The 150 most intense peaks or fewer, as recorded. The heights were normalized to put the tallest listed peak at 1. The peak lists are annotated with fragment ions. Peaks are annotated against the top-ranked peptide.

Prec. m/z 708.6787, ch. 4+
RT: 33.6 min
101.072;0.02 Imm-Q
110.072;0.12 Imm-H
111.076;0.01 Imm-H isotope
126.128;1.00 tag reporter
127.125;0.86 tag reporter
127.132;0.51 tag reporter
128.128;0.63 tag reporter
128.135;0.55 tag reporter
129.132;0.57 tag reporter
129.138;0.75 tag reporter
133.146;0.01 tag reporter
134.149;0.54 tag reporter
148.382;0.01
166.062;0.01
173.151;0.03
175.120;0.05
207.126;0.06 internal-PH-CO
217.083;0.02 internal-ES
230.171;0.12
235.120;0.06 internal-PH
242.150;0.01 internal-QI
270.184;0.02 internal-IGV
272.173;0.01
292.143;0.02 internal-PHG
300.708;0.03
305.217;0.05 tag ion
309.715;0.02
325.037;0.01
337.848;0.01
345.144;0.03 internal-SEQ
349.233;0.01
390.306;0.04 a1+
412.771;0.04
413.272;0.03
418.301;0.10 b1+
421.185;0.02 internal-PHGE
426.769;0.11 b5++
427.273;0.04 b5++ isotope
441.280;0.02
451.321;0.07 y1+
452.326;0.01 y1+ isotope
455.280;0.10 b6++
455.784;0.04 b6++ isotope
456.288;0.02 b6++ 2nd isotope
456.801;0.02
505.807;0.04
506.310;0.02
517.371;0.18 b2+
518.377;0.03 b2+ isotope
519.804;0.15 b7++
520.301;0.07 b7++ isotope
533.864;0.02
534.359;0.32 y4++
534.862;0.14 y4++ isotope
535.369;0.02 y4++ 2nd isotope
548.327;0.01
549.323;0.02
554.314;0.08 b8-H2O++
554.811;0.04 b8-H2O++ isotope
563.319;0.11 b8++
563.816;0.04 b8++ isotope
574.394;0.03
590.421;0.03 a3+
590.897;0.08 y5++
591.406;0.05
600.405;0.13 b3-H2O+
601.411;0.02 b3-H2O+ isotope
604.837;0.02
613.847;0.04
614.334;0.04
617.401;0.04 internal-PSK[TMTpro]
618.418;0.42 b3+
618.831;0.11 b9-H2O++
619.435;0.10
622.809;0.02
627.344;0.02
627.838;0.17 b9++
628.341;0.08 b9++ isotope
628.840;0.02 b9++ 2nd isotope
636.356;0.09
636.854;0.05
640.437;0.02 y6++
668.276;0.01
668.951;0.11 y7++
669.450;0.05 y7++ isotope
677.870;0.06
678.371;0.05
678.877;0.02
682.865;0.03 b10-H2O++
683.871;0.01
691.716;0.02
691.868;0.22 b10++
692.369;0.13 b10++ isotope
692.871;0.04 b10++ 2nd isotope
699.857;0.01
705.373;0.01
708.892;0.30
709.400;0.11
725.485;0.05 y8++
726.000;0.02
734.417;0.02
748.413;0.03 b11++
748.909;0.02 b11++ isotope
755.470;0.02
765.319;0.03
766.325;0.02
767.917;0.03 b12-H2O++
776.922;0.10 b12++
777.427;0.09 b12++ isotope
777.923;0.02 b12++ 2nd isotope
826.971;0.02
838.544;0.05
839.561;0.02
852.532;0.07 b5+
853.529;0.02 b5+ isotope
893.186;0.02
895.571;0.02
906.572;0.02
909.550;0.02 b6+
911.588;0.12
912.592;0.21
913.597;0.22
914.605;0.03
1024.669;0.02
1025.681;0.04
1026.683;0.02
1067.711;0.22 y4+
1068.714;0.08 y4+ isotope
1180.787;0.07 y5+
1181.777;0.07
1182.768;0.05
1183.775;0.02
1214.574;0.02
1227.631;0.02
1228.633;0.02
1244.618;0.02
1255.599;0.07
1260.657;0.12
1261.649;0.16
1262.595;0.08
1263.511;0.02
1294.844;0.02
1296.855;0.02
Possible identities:
1. [TMTpro]-LVTPHGESEQIGVIPSK[TMTpro]K[TMTpro] [very high, 99%]
Modifications: a TMTpro tag on the N-terminus, a TMTpro tag on K17 and a TMTpro tag on K18
Molecular formula: C109[13C]21H218N26[15N]6O36
Theoretical neutral mass: 2830.6738 Da
Explained intensity: 76%
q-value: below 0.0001
Protein's organism: Mus musculus

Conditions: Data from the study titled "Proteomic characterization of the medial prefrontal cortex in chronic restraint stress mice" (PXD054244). Sampled organism(s): Mus musculus. Digestion: trypsin. Analysis was carried out on Orbitrap Fusion Lumos.